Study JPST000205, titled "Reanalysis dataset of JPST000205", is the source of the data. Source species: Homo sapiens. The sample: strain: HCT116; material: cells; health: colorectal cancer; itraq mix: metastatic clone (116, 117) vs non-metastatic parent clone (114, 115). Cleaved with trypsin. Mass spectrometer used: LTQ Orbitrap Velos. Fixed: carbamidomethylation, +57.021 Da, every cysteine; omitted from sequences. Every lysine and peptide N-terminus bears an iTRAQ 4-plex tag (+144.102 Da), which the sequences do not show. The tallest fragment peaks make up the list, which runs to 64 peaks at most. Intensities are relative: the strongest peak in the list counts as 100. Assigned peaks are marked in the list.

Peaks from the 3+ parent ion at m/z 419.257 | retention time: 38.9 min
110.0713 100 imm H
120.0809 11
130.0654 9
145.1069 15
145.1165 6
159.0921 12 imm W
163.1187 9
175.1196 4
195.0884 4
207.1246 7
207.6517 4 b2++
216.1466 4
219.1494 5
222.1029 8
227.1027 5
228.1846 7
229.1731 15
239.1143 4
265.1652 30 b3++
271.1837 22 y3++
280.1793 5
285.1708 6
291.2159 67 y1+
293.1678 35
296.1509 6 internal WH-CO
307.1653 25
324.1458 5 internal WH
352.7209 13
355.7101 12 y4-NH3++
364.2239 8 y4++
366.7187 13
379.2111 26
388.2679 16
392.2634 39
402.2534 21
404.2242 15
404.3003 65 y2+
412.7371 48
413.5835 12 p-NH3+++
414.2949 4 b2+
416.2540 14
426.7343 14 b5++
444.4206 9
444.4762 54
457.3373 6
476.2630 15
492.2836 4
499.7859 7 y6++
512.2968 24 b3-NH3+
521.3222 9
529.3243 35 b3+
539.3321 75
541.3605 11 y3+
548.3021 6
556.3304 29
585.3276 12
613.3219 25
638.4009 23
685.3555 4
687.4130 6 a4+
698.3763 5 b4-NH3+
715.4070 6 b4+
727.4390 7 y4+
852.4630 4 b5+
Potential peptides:
1) IRDWHLK 0.99
Formula: C53[13C]6H94N16[15N]2O12
Matched intensity: 41%
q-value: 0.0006